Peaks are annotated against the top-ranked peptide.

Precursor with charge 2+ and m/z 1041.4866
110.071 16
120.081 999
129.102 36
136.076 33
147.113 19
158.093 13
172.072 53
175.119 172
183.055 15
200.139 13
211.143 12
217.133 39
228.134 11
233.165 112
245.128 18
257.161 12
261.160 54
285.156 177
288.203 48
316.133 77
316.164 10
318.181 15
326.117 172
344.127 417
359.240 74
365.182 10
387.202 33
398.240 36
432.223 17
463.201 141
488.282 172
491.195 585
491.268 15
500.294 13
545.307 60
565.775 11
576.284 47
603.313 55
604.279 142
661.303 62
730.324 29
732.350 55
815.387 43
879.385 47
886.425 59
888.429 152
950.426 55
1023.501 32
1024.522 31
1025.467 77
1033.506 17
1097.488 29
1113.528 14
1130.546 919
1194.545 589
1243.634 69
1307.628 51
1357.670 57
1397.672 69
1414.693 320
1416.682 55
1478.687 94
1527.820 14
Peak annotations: 175.119 -> y1, 288.203 -> y2, 359.240 -> y3, 488.282 -> y4, 603.313 -> y5, 732.350 -> y6, 879.385 -> y7, 950.426 -> y8, 1097.488 -> y9, 1194.545 -> y10, 1307.628 -> y11, 1478.687 -> y13, 344.127 -> b3, 491.195 -> b4, 604.279 -> b5, 661.303 -> b6, 888.429 -> b8, 158.093 -> y1-17, 815.387 -> y7-64, 886.425 -> y8-64, 1130.546 -> y10-64, 1243.634 -> y11-64, 1357.670 -> y12-64, 1414.693 -> y13-64, 326.117 -> b3-18, 316.133 -> a3, 463.201 -> a4, 576.284 -> a5, 172.072 -> int GN, 200.139 -> int NL-28, 211.143 -> int LP, 217.133 -> int PF-28, 228.134 -> int NL, 233.165 -> int IF-28, 245.128 -> int PF, 261.160 -> int IF, 285.156 -> int IGN, 316.164 -> int PFA, 318.181 -> int FIG, 398.240 -> int IGNL, 432.223 -> int FIGN, 120.081 -> immonium F
ID: C(pyrocam)SIFIGNLPFAM(ox)EDEALR (fair, 70%) / another sequence or form (speculative, 30%)
Observed mass: 2080.959 Da

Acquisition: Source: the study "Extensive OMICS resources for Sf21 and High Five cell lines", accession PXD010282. Species listed for the study: Spodoptera frugiperda and Trichoplusia ni. Recorded for this sample: strain: Sf21; material: cells; extract: tryptic peptides, high pH reversed-phase prefractionated; method: MaxQuant Andromeda peak list, HCD FTMS. Cleaved with trypsin. Peaks come from MaxQuant's processed lists, in which most multiply charged fragments are given as 1+.